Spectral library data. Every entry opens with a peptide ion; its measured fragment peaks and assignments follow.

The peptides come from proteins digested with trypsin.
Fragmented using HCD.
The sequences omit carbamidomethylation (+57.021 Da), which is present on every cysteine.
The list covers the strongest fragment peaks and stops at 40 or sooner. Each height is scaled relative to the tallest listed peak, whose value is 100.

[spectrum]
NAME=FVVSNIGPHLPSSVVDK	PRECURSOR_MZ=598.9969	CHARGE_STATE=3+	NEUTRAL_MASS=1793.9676
No.        MZ         rel. int.  label
===========================================
1          147.113    16         y1
2          187.108    9          internal-VS
3          199.180    5
4          201.123    49
5          202.082    8          internal-SN
6          219.149    100        a2
7          226.118    5
8          229.118    11
9          243.095    6
10         247.144    31         b2
11         262.140    28         y2
12         283.142    6          internal-VSN-H2O
13         300.117    15
14         301.151    8          internal-VSN
15         305.182    8
16         361.208    14         y3
17         405.225    7          internal-IGPH
18         413.201    8
19         539.799    6          y10^2
20         568.311    10         y11^2
21         620.324    7
22         624.851    7
23         682.373    6
24         705.372    8
25         719.385    6
26         725.390    26         y14^2
27         731.393    42         y7
28         735.353    14
29         766.419    5          y15-NH3^2
30         774.923    35         y15^2
31         790.461    5
32         818.451    14
33         822.386    23
34         844.481    10         y8
35         969.452    18
36         981.542    6          y9
37         1078.586   12         y10
38         1089.570   8
39         1135.604   17         y11
40         1188.634   6
Confidence: 99%

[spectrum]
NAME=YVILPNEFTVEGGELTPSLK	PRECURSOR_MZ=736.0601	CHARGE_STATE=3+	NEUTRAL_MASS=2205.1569
No.        MZ         rel. int.  label
===========================================
1          147.112    8          y1
2          173.129    9          internal-TV-CO
3          185.092    9          internal-PS
4          187.071    8          internal-EG
5          201.123    9          internal-TV
6          212.102    14         internal-PN
7          229.119    7          internal-VE
8          235.144    57         a2
9          244.093    9          internal-NE
10         260.197    10         y2
11         263.139    57         b2
12         280.165    12         internal-PSL-H2O
13         298.176    8          internal-PSL
14         301.187    13
15         341.146    35         internal-PNE
16         347.228    9          y3
17         348.123    11
18         376.223    33         b3
19         426.272    7          y4-H2O
20         444.281    100        y4
21         488.213    19         internal-PNEF
22         489.309    9          b4
23         545.328    30         y5
24         571.251    21
25         658.415    19         y6
26         670.318    9
27         711.438    15
28         787.456    7          y7
29         796.439    7
30         829.446    12         b7
31         844.480    17         y8
32         901.499    58         y9
33         947.532    15
34         977.475    9
35         1008.616   11
36         1011.530   21
37         1030.541   45         y10
38         1059.547   11         b9-H2O
39         1129.612   13         y11
40         1230.652   11         y12
Confidence: 99%